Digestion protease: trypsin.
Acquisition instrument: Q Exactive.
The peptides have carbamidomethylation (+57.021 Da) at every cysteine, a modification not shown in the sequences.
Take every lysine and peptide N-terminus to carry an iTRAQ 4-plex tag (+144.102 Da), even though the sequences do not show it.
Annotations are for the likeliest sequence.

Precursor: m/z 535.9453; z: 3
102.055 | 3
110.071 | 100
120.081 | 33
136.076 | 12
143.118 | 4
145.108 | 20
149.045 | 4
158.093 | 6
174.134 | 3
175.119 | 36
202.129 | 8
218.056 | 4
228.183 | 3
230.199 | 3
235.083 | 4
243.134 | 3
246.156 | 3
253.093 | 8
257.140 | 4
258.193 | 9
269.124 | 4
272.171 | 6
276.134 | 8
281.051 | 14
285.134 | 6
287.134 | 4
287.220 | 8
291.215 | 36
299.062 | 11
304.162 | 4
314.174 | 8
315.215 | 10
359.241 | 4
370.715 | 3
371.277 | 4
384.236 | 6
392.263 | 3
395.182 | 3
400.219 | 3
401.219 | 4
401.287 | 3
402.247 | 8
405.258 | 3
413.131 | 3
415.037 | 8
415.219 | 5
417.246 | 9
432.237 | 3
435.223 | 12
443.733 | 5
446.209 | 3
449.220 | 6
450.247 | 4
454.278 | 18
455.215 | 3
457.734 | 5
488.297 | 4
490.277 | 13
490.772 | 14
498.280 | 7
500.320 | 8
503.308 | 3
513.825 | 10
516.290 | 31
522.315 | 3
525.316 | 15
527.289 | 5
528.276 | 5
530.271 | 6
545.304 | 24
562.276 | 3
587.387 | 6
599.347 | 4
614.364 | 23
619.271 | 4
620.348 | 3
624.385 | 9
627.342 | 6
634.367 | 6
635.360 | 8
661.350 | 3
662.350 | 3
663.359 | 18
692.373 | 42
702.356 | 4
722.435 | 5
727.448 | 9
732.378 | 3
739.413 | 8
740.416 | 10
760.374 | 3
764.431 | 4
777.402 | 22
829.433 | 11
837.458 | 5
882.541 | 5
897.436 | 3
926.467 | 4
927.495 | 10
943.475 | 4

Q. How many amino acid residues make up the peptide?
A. It contains 12 residues.

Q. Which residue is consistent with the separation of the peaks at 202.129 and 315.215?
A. That is a gap of 113.086, so it matches leucine or isoleucine (L/I) (residue mass 113.084).

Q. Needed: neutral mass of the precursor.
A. By the relation M = (m/z − 1.00728) × 3, M is 1604.814 Da.

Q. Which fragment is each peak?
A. y1 175.119, y2 304.162, y3 417.246, y4 545.304, y5 692.373, y6 829.433, y6^2 415.219, y7 943.475, b1 202.129, b2 315.215, b3 402.247, b4 516.290, b5 663.359, b6 777.402, b7^2 457.734, y1-17 158.093, y2-17 287.134, y3-17 400.219, y4-18 527.289, y4-17 528.276, b3-18 384.236, b4-18 498.280, b6-17 760.374, b7-17 897.436, b7-17^2 449.220, a1 174.134, a2 287.220, a4 488.297, a5 635.360, precursor-17^3 530.271, int. IE 243.134, int. HF-28 257.140, int. FQ 276.134, int. HF 285.134, imm. E 102.055, imm. H 110.071, imm. F 120.081, intact tag 145.108

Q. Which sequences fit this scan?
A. GISNFNHFQIER
Est. probability: 0.99

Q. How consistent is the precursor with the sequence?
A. theoretical_mz=535.9467; error=-2.5 ppm.

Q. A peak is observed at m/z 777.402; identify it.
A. The peak at m/z 777.402 is assigned to b6, which represents the first 6 residues (GISNFN), charge 1+.